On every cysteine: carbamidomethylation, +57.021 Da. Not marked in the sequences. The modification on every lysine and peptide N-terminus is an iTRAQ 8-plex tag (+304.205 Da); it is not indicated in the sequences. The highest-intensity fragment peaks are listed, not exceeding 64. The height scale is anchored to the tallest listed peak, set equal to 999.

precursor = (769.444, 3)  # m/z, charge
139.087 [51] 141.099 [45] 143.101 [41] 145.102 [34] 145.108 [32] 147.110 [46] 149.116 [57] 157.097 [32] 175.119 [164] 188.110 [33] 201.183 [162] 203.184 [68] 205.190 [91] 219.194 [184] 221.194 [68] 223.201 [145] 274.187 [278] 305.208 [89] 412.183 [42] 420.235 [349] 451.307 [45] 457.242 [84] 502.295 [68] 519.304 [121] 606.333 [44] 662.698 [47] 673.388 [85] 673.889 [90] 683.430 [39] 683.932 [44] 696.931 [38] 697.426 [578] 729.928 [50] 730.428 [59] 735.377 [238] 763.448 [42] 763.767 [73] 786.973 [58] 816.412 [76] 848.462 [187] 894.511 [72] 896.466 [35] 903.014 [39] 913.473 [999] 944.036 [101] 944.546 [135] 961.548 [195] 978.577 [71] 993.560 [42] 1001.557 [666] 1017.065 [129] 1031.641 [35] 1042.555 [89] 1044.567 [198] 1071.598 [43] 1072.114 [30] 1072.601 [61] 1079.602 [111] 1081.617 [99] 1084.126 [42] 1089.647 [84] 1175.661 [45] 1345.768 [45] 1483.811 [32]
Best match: DVSEILKPGQEVEVR (prob. 99%)
Modifications: only the fixed ones; Elemental formula: C87[13C]14H172N26[15N]2O32; Calculated monoisotopic mass: 2305.3103 Da; Matched intensity: 58%; Cleavages seen: 11 of 14; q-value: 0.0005; Measured neutral mass: 2305.310 Da; Residues whose order the peaks leave open: G9-E11, V12-E13
Peak assignments: 175.119 (y1) | 274.187 (y2) | 502.295 (y4) | 816.412 (y7) | 913.473 (y8) | 457.242 (y8++) | 1345.768 (y9) | 673.388 (y9++) | 729.928 (y10++) | 894.511 (y13++) | 944.036 (y14++) | 420.235 (b1) | 519.304 (b2) | 606.333 (b3) | 735.377 (b4) | 848.462 (b5) | 961.548 (b6) | 697.426 (b7++) | 903.014 (b11++) | 1017.065 (b13++) | 763.448 (parent-H2O+++) | 763.767 (parent-NH3+++) | 412.183 (internal-PGQE) | 673.889 (y9++ iso1) | 730.428 (y10++ iso1) | 944.546 (y14++ iso1)

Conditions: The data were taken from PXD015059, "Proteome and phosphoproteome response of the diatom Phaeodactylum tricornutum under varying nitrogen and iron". The sample was prepared from Phaeodactylum tricornutum. The diatom Phaeodactylum tricornutum was grown under varying iron levels over a diel cycle, or under short-term nitrogen changes with different nitrogen sources. The proteome and phosphoproteome were profiled with iTRAQ labelling to find phosphorylation changes tied to nutrient status. Experimental condition: material: cells. Peptides were produced with trypsin as the protease. Mass spectrometer: LTQ Orbitrap Velos.